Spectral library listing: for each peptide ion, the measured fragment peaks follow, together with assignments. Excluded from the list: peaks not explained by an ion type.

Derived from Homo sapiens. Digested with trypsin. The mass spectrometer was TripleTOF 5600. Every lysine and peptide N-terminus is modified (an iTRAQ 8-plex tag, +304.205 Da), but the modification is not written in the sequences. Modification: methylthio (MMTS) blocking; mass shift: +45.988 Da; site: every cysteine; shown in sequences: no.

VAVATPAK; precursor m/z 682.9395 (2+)
305.2097	35	cleaved tag
376.2832	13	a(1)+
404.2806	100	b(1)+
451.3176	28	y(1)+
475.3147	39	b(2)+
574.3953	22	b(3)+
619.4072	58	y(3)+
645.4210	21	b(4)+
720.4456	16	y(4)+
746.4612	20	b(5)+
791.4823	16	y(5)+
961.5934	47	y(7)+
Reliability: 99%

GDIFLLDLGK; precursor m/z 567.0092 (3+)
305.2104	19	cleaved tag
451.3224	100	y(1)+
477.2596	22	b(2)+
508.3348	39	y(2)+
590.3408	15	b(3)+
736.4521	18	y(4)+
737.4073	32	b(4)+
Reliability: 90%

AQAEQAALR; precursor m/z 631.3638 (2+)
175.1198	49	y(1)+
271.1806	11	y(2)-NH3+
376.2474	40	b(1)+
504.3174	16	b(2)+
558.3351	30	y(5)+
575.3418	12	b(3)+
687.3859	11	y(6)+
704.3826	12	b(4)+
758.4205	14	y(7)+
886.4857	33	y(8)+
956.5177	14	b(7)-H2O+
957.5104	100	b(7)-NH3+
Reliability: 99%

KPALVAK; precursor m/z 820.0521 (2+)
451.3215	13	y(1)+
522.3547	15	y(2)+
734.5128	7	y(4)+
737.5092	100	b(1)+
902.5875	74	y(6)+
905.6063	9	b(3)+
1188.7825	5	b(6)+
Reliability: 90%